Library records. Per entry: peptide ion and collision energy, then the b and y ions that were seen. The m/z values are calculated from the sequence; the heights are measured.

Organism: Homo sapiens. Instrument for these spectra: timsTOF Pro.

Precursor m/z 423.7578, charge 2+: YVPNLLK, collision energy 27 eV
260.197 79 y2
373.281 72 y3
474.235 49 b4
487.324 54 y4
584.377 100 y5
683.445 53 y6

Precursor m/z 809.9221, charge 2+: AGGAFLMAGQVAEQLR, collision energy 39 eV
404.193 31 b5
517.277 63 b6
545.304 75 y4
616.341 72 y5
648.317 59 b7
715.410 47 y6
843.468 43 y7
900.490 100 y8
971.527 71 y9
1003.503 38 b11
1102.567 43 y10
1215.651 57 y11

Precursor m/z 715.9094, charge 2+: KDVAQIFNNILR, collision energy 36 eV
244.129 73 b2
343.198 100 b3
414.235 75 b4
515.330 79 y4
542.293 25 b5
629.373 88 y5
655.377 54 b6
776.441 86 y6
889.525 70 y7
916.489 24 b8
1017.584 75 y8
1088.621 78 y9
1187.690 47 y10
1302.716 74 y11

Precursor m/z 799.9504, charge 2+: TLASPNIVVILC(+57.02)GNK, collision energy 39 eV
215.139 59 b2
286.176 65 b3
373.208 44 b4
591.292 54 y5
697.388 61 b7
704.376 37 y6
803.444 100 y7
902.513 65 y8
1226.693 22 y11
1313.725 44 y12
1384.762 28 y13

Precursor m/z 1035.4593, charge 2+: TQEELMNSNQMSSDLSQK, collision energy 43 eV
362.203 50 y3
475.287 64 y4
590.314 50 y5
601.283 53 b5
677.346 44 y6
732.323 40 b6
764.378 100 y7
846.366 65 b7
895.419 17 y8
1047.441 18 b9
1224.552 47 y11
1338.595 67 y12

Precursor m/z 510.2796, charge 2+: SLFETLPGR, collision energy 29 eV
232.140 32 y2
329.193 39 y3
348.192 60 b3
442.277 61 y4
543.325 88 y5
578.282 53 b5
672.367 57 y6
819.436 100 y7

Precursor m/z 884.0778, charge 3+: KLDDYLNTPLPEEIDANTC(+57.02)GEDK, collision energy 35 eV
391.182 40 y3
448.204 8 y4
482.243 45 b8++
530.769 53 b9++
608.234 32 y5
626.262 26 y11++
635.304 61 b5
635.838 29 b11++
700.359 42 b12++
709.282 20 y6
739.309 100 y13++
748.388 14 b6
764.880 38 b13++
823.325 45 y7
844.378 50 y15++
862.430 26 b7
878.936 37 b15++
894.362 26 y8
894.901 37 y16++
914.454 44 b16++
951.923 68 y17++
963.478 37 b8
971.476 30 b17++
1009.389 24 y9
1022.000 20 b18++
1089.997 28 y19++
1122.473 35 y10
1173.615 26 b10
1251.516 22 y11
1252.560 29 b22++
1380.558 17 y12
1399.710 22 b12
1477.611 7 y13

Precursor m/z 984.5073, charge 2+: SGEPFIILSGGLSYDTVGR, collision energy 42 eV
331.209 88 y3
518.225 86 b5
547.283 11 y5
631.309 98 b6
710.347 74 y6
744.393 65 b7
797.379 60 y7
857.477 96 b8
910.463 100 y8
944.509 64 b9
967.484 80 y9
1024.506 57 y10
1058.552 64 b11
1111.538 73 y11
1224.622 69 y12
1337.706 55 y13

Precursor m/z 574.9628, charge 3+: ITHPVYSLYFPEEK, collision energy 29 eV
325.163 50 y5++
352.198 100 b3
449.251 36 b4
456.253 53 b8++
502.251 37 y4
548.319 59 b5
649.319 54 y5
686.345 49 y11++
711.382 21 b6
798.414 27 b7
812.383 13 y6
911.499 37 b8
925.467 30 y7
1012.499 38 y8

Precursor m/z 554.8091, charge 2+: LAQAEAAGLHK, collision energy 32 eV
284.172 64 y2
313.187 57 b3
454.277 75 y4
525.314 50 y5
596.352 78 y6
712.362 42 b8
725.394 72 y7
796.431 100 y8
924.490 53 y9
995.527 59 y10

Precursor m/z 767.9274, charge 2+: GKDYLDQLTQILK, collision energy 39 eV
260.197 97 y2
301.151 57 b3
373.281 58 y3
464.214 55 b4
501.340 46 y4
577.298 36 b5
602.387 40 y5
692.325 36 b6
715.471 19 y6
820.384 43 b7
843.530 100 y7
933.468 74 b8
958.557 60 y8
1034.515 56 b9
1071.641 42 y9
1162.574 49 b10
1234.704 40 y10
1275.658 30 b11
1349.731 5 y11

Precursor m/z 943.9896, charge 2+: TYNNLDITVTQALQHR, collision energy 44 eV
440.236 45 y3
553.320 68 y4
606.288 38 b5
624.358 57 y5
752.416 60 y6
834.399 58 b7
853.464 65 y7
952.532 100 y8
1034.515 66 b9
1053.580 37 y9
1166.664 65 y10
1281.691 45 y11
1508.818 37 y13

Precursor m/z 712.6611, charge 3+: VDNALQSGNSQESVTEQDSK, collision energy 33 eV
234.145 7 y2
329.146 13 b3
349.172 11 y3
354.164 15 y6++
400.183 35 b4
477.230 29 y4
511.735 12 y9++
513.267 37 b5
575.765 14 y10++
606.273 11 y5
619.281 7 y11++
641.325 26 b6
676.302 6 y12++
707.321 100 y6
728.357 6 b7
748.329 12 y14++
785.379 8 b8
806.389 40 y7
812.358 10 y15++
893.421 42 y8
899.422 6 b9
904.419 14 y17++
961.440 12 y18++
986.454 7 b10
1022.464 20 y9
1114.512 8 b11
1150.522 2 y10
1237.554 18 y11
1243.555 6 b12
1330.587 5 b13
1351.597 6 y12
1429.655 1 b14
1495.651 4 y14

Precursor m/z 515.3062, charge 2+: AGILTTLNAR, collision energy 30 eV
242.150 20 b3
360.199 21 y3
456.282 13 b5
473.283 12 y4
574.331 66 y5
675.378 100 y6
788.462 45 y7
901.547 10 y8